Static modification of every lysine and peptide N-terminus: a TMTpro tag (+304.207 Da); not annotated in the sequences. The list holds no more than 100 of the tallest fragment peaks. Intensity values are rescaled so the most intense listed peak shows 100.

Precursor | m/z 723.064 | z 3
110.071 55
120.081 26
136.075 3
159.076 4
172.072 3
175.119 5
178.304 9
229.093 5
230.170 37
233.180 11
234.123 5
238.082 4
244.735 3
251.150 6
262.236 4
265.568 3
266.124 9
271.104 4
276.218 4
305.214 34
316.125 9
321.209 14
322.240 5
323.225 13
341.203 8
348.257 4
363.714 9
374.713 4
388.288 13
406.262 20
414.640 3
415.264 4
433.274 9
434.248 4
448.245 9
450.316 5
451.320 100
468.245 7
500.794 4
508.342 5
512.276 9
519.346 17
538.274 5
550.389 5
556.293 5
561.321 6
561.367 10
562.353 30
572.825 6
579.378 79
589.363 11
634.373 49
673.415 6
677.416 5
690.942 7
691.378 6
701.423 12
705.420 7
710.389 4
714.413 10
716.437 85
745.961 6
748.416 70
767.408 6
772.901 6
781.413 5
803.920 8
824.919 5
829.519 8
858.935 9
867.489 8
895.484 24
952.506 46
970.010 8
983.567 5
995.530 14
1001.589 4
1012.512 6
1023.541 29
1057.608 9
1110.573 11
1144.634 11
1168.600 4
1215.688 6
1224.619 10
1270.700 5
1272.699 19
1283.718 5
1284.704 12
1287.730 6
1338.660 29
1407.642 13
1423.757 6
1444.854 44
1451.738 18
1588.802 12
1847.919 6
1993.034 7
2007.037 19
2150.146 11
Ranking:
#1 TIDNFGASGGNLHQK: 0.99
Intensity explained: 65%; Cleavages seen: 14 of 14; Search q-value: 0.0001; Neutral mass: 2166.170 Da
Annotated peaks: y1+ at 451.320 | y3+ at 716.437 | y2+ at 579.378 | b4+ at 748.416 | imm. H at 110.071 | b3+ at 634.373 | b6+ at 952.506 | cleaved tag at 305.214 | y2-NH3+ at 562.353 | b7+ at 1023.541 | b11+ at 1338.660 | imm. F at 120.081 | b5+ at 895.484 | b1+ at 406.262 | y10+ at 1272.699 | b12+ at 1451.738 | b2+ at 519.346 | b13+ at 1588.802 | b8+ at 1110.573 | y8+ at 1144.634 | b10+ at 1224.619 | y2-H2O+ at 561.367 | y7+ at 1057.608 | internal-HQ at 266.124 | b14++ at 858.935 | internal-SGGN at 316.125 | y4+ at 829.519 | a5+ at 867.489 | y8++ at 572.825 | y12++ at 767.408 | internal-LH at 251.150 | a12+ at 1423.757 | y6-NH3+ at 983.567 | internal-GGN at 229.093 | y13++ at 824.919 | y11++ at 710.389 | y4++ at 415.264 | internal-AS at 159.076 | y6++ at 500.794 | internal-GN at 172.072

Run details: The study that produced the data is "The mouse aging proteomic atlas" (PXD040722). organism=Mus musculus. Experimental condition: strain: C57BL/6J; genotype: wild type; mixed in run: ages 6, 15, 24 and 30 months. The enzyme used for digestion was trypsin. MS instrument: Orbitrap Fusion Lumos.